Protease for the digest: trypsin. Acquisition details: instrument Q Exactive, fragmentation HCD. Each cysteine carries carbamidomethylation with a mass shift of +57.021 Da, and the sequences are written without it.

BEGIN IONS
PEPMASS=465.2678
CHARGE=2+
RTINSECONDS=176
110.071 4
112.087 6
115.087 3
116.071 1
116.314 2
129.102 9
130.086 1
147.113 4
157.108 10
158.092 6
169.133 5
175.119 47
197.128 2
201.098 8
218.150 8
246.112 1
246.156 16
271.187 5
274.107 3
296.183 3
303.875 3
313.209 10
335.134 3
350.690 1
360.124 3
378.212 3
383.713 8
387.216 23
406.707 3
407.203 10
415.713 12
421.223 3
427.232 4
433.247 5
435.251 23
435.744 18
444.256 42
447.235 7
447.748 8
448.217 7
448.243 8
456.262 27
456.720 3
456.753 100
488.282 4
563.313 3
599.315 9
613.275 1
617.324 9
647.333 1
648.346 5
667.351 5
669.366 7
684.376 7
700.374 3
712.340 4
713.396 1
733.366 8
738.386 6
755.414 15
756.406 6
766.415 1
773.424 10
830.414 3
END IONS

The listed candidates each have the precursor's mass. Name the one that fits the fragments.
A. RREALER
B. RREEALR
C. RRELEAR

Option: C; peptide: RRELEAR. The b and y ions that match come to 8 for A, 8 for B and 10 for C.

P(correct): 0.95
Peak labels: 112.087 (immonium R-NH3), 157.108 (y1-H2O), 158.092 (y1-NH3), 175.119 (y1), 246.156 (y2), 296.183 (b2-NH3), 313.209 (b2), 378.212 (b6 2+), 387.216 (y6 2+), 456.262 (prec-H2O 2+), 456.753 (prec-NH3 2+), 488.282 (y4), 599.315 (y5-H2O), 617.324 (y5), 667.351 (b5-NH3), 684.376 (b5), 738.386 (b6-NH3), 755.414 (b6), 756.406 (y6-NH3), 773.424 (y6)